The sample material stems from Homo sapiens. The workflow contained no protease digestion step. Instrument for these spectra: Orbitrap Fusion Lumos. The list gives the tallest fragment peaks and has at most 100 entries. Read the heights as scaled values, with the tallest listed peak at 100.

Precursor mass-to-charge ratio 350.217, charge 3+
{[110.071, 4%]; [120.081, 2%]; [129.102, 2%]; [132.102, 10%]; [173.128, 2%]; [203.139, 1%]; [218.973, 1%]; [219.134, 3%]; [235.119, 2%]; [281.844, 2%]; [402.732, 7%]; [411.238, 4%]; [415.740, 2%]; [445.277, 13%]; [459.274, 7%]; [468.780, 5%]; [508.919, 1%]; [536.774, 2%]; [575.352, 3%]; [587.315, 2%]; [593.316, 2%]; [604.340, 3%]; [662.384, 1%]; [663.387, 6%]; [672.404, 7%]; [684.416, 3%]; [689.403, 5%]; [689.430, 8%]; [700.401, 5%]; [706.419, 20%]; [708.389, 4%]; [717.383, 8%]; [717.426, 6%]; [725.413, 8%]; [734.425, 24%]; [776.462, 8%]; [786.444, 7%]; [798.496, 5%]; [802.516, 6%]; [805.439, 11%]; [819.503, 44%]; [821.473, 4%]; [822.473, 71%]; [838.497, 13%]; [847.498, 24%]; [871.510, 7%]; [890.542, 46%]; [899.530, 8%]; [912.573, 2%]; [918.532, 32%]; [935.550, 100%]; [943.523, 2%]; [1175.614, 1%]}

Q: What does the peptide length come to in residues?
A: The peptide is 9 residues long.

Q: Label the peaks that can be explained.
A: 132.102 (y1); 219.134 (y2); 838.497 (y7); 935.550 (y8); 717.426 (b6); 459.274 (b8(2+)); 684.416 (y6-NH3); 821.473 (y7-NH3); 411.238 (y7-NH3(2+)); 918.532 (y8-NH3); 700.401 (b6-NH3); 899.530 (b8-H2O); 689.430 (a6); 604.340 (PHRRG internal); 110.071 (immonium H)

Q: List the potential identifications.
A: LPHRRGISI - 99%

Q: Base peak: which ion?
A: For m/z 935.550, the assignment is y8: the last 8 residues (PHRRGISI), charge 1+.

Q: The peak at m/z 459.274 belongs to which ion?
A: For m/z 459.274, the assignment is b8(2+): the first 8 residues (LPHRRGIS), charge 2+.